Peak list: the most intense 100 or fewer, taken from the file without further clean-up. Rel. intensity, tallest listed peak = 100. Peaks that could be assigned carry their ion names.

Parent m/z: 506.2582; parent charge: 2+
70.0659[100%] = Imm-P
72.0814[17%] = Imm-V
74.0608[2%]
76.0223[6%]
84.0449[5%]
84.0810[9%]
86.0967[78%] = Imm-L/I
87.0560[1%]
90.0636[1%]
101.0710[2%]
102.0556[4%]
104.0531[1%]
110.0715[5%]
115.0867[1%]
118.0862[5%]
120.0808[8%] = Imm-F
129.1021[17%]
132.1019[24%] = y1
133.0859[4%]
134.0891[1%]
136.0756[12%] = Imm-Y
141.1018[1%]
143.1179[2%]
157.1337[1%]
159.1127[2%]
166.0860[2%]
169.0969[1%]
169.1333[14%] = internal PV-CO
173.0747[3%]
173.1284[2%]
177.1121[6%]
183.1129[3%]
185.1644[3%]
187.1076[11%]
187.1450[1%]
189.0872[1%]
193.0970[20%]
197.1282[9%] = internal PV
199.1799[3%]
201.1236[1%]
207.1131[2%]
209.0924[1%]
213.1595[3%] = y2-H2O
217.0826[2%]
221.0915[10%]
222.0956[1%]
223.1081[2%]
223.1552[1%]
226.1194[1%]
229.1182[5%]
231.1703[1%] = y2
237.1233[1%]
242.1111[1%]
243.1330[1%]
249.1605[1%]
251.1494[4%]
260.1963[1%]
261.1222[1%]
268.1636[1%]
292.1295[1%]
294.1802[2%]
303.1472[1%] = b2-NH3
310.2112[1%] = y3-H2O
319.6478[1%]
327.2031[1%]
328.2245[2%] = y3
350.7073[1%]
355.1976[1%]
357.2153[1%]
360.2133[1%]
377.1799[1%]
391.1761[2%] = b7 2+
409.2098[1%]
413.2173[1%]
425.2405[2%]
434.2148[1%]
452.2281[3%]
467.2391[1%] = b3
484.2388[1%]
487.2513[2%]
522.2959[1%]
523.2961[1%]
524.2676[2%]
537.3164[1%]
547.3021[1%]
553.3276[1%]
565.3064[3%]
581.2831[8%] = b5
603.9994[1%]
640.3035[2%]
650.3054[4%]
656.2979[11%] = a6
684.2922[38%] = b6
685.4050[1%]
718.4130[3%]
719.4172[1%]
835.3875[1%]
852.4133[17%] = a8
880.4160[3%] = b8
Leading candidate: RYFGGCPVI
Assignment confidence: 99%
Theoretical neutral mass: 1010.5008 Da
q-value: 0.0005
Source protein: ATP-dependent RNA helicase DHX30 (DHX30, Q7L2E3)
Protein positions: 601-609
Precursor neutral mass: 1010.502 Da
Order not fixed by the main ion series: R1-F3

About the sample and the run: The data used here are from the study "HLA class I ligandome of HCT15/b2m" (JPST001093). Species sampled: Homo sapiens. The peptides were measured without protease digestion. Measured on Q Exactive.